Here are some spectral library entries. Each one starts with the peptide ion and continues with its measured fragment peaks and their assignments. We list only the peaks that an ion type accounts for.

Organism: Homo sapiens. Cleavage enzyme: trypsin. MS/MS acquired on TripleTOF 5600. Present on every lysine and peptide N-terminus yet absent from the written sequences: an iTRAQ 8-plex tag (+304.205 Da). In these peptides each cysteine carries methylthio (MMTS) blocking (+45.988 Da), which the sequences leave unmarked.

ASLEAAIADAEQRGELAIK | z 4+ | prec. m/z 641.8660
102.056,0.068 immonium E
157.134,0.123 int(AI-28)
185.130,0.075 int(AI)
243.135,0.051 int(LE)
305.211,0.126 cleaved tag
376.248,0.294 b1
445.271,0.229 b2-18
451.315,0.647 y1
463.282,0.239 b2
548.367,0.065 a3
558.348,0.059 b3-18
564.395,0.183 y2
576.365,0.298 b3
609.879,0.075 y8^2
635.436,0.123 y3
674.390,0.045 y9^2
677.412,0.051 a4
705.404,1.000 b4
776.444,0.150 b5
819.491,0.051 a6
847.476,0.613 b6
859.495,0.051 y13^2
1418.826,0.112 y10
1533.850,0.161 y11
1604.898,0.205 y12
1816.931,0.126 b15
Match confidence: 0.99

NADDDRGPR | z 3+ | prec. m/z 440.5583
175.120,0.625 y1
300.668,1.000 y5^2
329.192,0.949 y3
419.254,0.691 b1
468.268,0.345 y4-17
485.290,0.125 y4
490.292,0.250 b2
588.293,0.125 b3-17
605.320,0.188 b3
715.339,0.309 y6
720.346,0.501 b4
813.350,0.125 y7-17
Match confidence: 0.99

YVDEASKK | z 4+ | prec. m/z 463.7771
102.056,0.087 immonium E
136.077,0.268 immonium Y
305.211,0.649 cleaved tag
440.278,0.327 a1
451.315,0.718 y1
468.271,1.000 b1
485.828,0.089 y3^2
567.344,0.118 b2
682.370,0.229 b3
811.412,0.113 b4
Match confidence: 0.99